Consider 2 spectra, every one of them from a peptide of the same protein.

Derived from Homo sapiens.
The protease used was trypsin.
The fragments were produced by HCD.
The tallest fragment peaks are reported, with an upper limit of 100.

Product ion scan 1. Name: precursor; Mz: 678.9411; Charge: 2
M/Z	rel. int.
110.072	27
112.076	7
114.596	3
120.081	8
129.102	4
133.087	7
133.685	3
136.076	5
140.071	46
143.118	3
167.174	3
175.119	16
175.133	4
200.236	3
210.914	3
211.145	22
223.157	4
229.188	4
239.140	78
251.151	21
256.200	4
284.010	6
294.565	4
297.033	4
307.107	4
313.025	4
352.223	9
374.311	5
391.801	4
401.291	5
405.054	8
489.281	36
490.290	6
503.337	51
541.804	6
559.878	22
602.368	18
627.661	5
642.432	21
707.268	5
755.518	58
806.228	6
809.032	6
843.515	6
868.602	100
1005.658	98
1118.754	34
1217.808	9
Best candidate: [+42.0106]-PVLHLLQLLLR - confident
Fragment assignments: y1 = 175.119, y3 = 401.291, y5 = 642.432, y6 = 755.518, y7 = 868.602, y8 = 1005.658, y8++ = 503.337, y9 = 1118.754, y9++ = 559.878, y10 = 1217.808, b1 = 140.071, b2 = 239.140, b3 = 352.223, b4 = 489.281, b5 = 602.368, b7 = 843.515, a1 = 112.076, a2 = 211.145, LH-CO internal = 223.157, LH internal = 251.151, Imm-H = 110.072

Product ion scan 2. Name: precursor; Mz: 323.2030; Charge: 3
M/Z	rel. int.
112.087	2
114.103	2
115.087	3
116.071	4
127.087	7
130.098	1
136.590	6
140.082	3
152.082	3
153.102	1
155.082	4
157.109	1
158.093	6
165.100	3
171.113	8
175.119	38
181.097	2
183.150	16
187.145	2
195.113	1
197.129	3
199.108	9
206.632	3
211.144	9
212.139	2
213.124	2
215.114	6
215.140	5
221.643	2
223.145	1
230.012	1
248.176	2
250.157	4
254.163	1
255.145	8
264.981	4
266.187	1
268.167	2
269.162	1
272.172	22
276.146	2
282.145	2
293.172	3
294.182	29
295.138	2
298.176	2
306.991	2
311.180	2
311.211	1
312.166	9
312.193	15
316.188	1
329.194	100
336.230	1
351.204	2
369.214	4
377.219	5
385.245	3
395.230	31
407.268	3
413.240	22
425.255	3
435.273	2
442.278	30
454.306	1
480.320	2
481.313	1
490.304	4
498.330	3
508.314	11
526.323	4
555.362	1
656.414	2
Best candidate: TPITLLGPR - confident
Fragment assignments: y1 = 175.119, y2 = 272.172, y2++ = 136.590, y3 = 329.194, y3++ = 165.100, y4 = 442.278, y4++ = 221.643, y5 = 555.362, y6 = 656.414, b2 = 199.108, b3 = 312.193, b4 = 413.240, b5 = 526.323, y1-H2O = 157.109, y1-NH3 = 158.093, y2-H2O = 254.163, y2-NH3 = 255.145, y3-NH3 = 312.166, y4-NH3 = 425.255, b2-H2O = 181.097, b3-H2O = 294.182, b4-H2O = 395.230, b5-H2O = 508.314, a2 = 171.113, a4 = 385.245, a5 = 498.330, GP-CO internal = 127.087, GP internal = 155.082, PI-CO internal = 183.150, IT-CO internal = 187.145, IT-H2O internal = 197.129, PI internal = 211.144, IT internal = 215.140, LGP internal = 268.167, Imm-R-NH3 = 112.087

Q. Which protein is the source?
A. von Willebrand factor C and EGF domain-containing protein (VWCE, Q96DN2).

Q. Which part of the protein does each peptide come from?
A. PVLHLLQLLLR (794-804), TPITLLGPR (911-919).

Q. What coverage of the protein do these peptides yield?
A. 2% of the sequence (20 out of 955 residues).